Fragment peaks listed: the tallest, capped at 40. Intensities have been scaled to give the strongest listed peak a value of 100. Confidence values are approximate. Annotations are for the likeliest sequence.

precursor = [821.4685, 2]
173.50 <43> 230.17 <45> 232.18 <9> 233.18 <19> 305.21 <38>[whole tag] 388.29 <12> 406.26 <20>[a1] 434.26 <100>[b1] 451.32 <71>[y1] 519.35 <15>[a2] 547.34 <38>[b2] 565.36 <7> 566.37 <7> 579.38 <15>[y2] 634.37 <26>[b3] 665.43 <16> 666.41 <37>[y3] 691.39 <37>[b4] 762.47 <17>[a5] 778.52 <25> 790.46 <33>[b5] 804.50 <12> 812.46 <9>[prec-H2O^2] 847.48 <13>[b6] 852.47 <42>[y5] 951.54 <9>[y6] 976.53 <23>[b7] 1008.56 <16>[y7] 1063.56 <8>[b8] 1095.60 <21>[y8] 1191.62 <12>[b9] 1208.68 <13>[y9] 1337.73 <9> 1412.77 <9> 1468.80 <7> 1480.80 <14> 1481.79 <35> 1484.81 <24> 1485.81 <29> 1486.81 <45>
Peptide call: (+304.21)-EISGVGESQK(+304.21)
Reliability: 0.99
Formula: C58[13C]14H122N14[15N]4O24
Monoisotopic mass: 1640.9230 Da
Error: -0.4 ppm
Bonds covered: 9 of 9
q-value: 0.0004
Protein match: Protein piccolo (Pclo, Q9JKS6)
Protein positions: 1531-1540
Taxon: Rattus norvegicus
Neutral mass: 1640.922 Da
Residues whose order the peaks leave open: none

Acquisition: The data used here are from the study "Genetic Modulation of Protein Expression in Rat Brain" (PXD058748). The sample comes from Rattus norvegicus. Sample details: material: whole brain. Digestion enzyme: trypsin. The measurements used Orbitrap Fusion as the mass spectrometer and HCD for fragmentation.